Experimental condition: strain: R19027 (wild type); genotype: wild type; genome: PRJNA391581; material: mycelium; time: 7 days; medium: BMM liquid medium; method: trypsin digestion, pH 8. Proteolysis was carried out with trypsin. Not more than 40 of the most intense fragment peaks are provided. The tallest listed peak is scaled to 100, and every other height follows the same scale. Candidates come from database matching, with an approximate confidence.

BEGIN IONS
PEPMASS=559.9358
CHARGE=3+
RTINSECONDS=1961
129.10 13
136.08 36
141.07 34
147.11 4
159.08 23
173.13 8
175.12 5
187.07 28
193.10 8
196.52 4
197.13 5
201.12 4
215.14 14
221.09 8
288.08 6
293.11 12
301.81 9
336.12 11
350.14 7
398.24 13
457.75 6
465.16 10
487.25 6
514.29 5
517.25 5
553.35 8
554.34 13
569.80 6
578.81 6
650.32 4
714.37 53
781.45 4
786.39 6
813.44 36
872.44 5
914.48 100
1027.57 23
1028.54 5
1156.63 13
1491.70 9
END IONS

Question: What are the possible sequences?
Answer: ADDGYEITVC(cam)RPPGK [99%]

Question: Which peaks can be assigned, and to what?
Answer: 914.48: y_8; 714.37: y_6; 813.44: y_7; 136.08: immonium Y; 187.07: b_2; 1027.57: y_9; 159.08: a_2; 215.14: int IT; 129.10: y_1-H2O; 398.24: y_4; 554.34: y_5; 293.11: int YE; 336.12: int DGY; 465.16: int DGYE; 193.10: int GY-CO; 221.09: int GY; 173.13: int TV-CO; 350.14: int GYE; 288.08: int DDG; 578.81: y_10++; 569.80: y_10-H2O++; 457.75: y_8++; 514.29: y_9++; 517.25: int TVC(cam)R; 197.13: int IT-H2O; 201.12: int TV; 147.11: y_1